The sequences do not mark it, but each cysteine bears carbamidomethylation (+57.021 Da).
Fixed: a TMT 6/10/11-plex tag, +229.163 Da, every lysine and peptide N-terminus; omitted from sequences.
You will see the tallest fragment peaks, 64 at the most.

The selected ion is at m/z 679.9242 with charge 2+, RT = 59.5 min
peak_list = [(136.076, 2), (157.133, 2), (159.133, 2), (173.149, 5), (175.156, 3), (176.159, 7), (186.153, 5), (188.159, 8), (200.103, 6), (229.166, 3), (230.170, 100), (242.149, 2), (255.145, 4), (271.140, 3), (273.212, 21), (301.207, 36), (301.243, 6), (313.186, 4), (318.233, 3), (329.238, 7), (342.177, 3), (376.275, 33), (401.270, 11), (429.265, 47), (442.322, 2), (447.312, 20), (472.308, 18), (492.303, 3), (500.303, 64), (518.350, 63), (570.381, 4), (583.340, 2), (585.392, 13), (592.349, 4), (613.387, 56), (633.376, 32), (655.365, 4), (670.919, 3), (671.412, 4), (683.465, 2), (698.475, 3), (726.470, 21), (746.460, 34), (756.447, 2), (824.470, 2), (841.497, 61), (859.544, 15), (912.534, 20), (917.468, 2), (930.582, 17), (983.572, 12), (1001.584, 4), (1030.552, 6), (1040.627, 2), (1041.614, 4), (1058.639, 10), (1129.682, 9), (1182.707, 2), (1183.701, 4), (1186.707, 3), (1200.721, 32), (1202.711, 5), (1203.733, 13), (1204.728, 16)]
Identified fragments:
m/z 376.275: y1
m/z 447.312: y2
m/z 518.350: y3
m/z 633.376: y4
m/z 746.460: y5
m/z 859.544: y6
m/z 930.582: y7
m/z 1058.639: y8
m/z 301.207: b1
m/z 429.265: b2
m/z 500.303: b3
m/z 613.387: b4
m/z 726.470: b5
m/z 841.497: b6
m/z 912.534: b7
m/z 983.572: b8
m/z 1040.627: y8-18
m/z 1041.614: y8-17
m/z 824.470: b6-17
m/z 273.212: a1
m/z 401.270: a2
m/z 472.308: a3
m/z 585.392: a4
m/z 698.475: a5
m/z 670.919: prec-18^2
m/z 671.412: prec-17^2
m/z 200.103: internal QA
m/z 313.186: internal QAI
m/z 230.170: tag ion
Hits:
1. AQAIIDAAK (0.99)
Modifications: only the fixed ones; Elemental formula: C55[13C]8H109N13[15N]2O17; Monoisotopic mass: 1357.8335 Da; Precursor error: +0.3 ppm; Matched intensity: 80%; Backbone bonds with an ion: 8 of 8; Taxon: Drosophila melanogaster; Observed mass: 1357.834 Da; Residues the ladder does not order: none

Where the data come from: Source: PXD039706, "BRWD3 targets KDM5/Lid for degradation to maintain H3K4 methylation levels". Origin (species): Drosophila melanogaster. Experimental condition: material: embryos; time: 18-24 h after egg laying; extract: anti-HA immunoprecipitation; mixed conditions: BRWD3-HA IP and Oregon-R control IP, 3 replicates each. Enzyme: trypsin. Note that the data were acquired on Orbitrap Fusion with HCD fragmentation.